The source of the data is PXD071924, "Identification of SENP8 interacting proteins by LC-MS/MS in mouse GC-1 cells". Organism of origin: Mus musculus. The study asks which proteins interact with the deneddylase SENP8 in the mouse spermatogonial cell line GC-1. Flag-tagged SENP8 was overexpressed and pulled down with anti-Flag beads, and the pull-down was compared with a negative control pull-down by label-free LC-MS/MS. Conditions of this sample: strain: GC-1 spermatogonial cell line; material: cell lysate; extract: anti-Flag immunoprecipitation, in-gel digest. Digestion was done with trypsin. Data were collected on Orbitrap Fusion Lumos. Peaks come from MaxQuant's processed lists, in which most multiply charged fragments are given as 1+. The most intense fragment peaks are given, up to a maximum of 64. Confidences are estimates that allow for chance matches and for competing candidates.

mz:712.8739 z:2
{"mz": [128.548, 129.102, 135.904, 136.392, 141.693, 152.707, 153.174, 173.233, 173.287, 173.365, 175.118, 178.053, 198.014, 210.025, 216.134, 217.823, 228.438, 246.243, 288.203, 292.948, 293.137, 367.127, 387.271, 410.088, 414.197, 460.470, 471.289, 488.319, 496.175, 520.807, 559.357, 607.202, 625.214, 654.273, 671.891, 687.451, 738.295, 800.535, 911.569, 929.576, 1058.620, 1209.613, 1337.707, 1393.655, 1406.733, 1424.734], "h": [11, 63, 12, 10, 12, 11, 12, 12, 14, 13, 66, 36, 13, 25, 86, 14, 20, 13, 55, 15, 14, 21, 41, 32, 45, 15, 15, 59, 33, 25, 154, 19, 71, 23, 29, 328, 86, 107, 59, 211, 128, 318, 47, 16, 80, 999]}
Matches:
#1 SKC[+47.9847]EEIKATVIR: 0.90
PTMs: trioxidation on C3
Theoretical neutral mass: 1423.7341 Da
Error: -0.6 ppm
Explained intensity: 85%
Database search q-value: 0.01
Observed mass: 1423.733 Da
Order not shown by the fragments: none
Marked peaks:
- 175.118: y1
- 216.134: b2
- 288.203: y2
- 367.127: b3
- 387.271: y3
- 410.088: int(C[+47.9847]EE)
- 471.289: y4-17
- 488.319: y4
- 496.175: b4
- 520.807: y9-18(2+)
- 559.357: y5
- 607.202: b5-18
- 625.214: b5
- 687.451: y6
- 738.295: b6
- 800.535: y7
- 911.569: y8-18
- 929.576: y8
- 1058.620: y9
- 1209.613: y10
- 1337.707: y11
- 1424.734: precursor